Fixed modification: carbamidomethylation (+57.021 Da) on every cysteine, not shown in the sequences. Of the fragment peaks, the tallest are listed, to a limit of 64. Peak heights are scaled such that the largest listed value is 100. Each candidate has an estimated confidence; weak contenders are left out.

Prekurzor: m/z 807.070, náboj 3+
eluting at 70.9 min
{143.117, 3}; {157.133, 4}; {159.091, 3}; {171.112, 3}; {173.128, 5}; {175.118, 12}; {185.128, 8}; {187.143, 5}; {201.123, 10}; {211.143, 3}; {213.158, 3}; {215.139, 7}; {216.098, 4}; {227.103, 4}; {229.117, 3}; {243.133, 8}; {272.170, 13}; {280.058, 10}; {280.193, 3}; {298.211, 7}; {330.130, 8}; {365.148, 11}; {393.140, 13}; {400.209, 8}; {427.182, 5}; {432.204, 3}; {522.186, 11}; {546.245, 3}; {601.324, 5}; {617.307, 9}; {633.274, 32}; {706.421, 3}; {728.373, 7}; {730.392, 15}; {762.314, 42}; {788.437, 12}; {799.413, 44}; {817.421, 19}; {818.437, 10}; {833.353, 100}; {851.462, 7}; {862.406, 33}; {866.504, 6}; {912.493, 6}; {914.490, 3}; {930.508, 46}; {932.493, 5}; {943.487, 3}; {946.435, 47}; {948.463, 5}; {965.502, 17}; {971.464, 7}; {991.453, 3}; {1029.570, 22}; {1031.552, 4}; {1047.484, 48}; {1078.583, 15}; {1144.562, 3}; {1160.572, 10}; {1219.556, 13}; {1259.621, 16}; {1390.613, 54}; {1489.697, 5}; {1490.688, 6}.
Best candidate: M[Oxidation]RDVVLSIVN[Deamidated]DLTIAESNCPR, probability 0.95
Calculated mass: 2418.1883 Da | Explained intensity: 72% | Bond coverage: 15 of 20 | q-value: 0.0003 | Protein: Collagen alpha-3(VI) chain (COL6A3, P12111) | Position in protein: 2421-2441 | Taxon: Homo sapiens | Order taken from the database: M1-V5, N10-D11
Labelled peaks:
{143.117, 3} <?>; {157.133, 4} <int. IA-CO>; {159.091, 3} <?>; {171.112, 3} <?>; {173.128, 5} <int. LS-CO>; {175.118, 12} <y1>; {185.128, 8} <int. IA>; {187.143, 5} <int. LT-CO>; {201.123, 10} <int. LS>; {211.143, 3} <?>; {213.158, 3} <int. VL>; {215.139, 7} <int. LT>; {216.098, 4} <?>; {227.103, 4} <?>; {229.117, 3} <int. DL>; {243.133, 8} <?>; {272.170, 13} <y2>; {280.058, 10} <?>; {280.193, 3} <?>; {298.211, 7} <?>; {330.130, 8} <int. VN[Deamidated]D>; {365.148, 11} <?>; {393.140, 13} <?>; {400.209, 8} <b7-H2O++>; {427.182, 5} <?>; {432.204, 3} <y3>; {522.186, 11} <?>; {546.245, 3} <y4>; {601.324, 5} <?>; {617.307, 9} <b5>; {633.274, 32} <y5>; {706.421, 3} <?>; {728.373, 7} <b13-H2O++>; {730.392, 15} <b6>; {762.314, 42} <y6>; {788.437, 12} <?>; {799.413, 44} <b7-H2O>; {817.421, 19} <b7>; {818.437, 10} <?>; {833.353, 100} <y7>; {851.462, 7} <?>; {862.406, 33} <?>; {866.504, 6} <b8-CH4SO>; {912.493, 6} <b8-H2O>; {914.490, 3} <?>; {930.508, 46} <b8>; {932.493, 5} <?>; {943.487, 3} <?>; {946.435, 47} <y8>; {948.463, 5} <?>; {965.502, 17} <?>; {971.464, 7} <?>; {991.453, 3} <?>; {1029.570, 22} <b9>; {1031.552, 4} <?>; {1047.484, 48} <y9>; {1078.583, 15} <?>; {1144.562, 3} <?>; {1160.572, 10} <y10>; {1219.556, 13} <?>; {1259.621, 16} <b11>; {1390.613, 54} <y12>; {1489.697, 5} <y13>; {1490.688, 6} <y13 13C>.

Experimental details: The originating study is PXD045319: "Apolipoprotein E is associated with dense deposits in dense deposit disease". organism=Homo sapiens. Recorded for this sample: material: laser-microdissected glomeruli (FFPE kidney biopsy); clinical group: dense deposit disease. Protease: trypsin.